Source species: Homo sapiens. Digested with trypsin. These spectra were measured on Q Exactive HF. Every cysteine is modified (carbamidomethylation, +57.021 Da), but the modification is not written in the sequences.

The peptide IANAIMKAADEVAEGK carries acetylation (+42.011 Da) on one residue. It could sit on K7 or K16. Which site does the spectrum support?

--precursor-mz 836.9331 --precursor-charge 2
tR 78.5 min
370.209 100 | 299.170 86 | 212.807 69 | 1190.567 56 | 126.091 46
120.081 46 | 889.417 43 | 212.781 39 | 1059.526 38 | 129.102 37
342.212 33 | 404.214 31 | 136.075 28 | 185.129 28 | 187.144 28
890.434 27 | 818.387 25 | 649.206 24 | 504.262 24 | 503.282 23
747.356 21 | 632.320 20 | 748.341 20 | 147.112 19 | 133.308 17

Fits K7, not K16: y4+ at 404.214, y8+ at 818.387 and y9+ at 889.417. The peptide is IANAIMK[Acetyl]AADEVAEGK, with the modification on K7.

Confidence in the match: confident
Annotated peaks: y1+ = 147.112, y4+ = 404.214, y5+ = 503.282, y6+ = 632.320, y7+ = 747.356, y8+ = 818.387, y9+ = 889.417, y10+ = 1059.526, y11+ = 1190.567, b2+ = 185.129, b3+ = 299.170, b4+ = 370.209, y1-H2O+ = 129.102, a4+ = 342.212, immonium K(ac)-NH3 = 126.091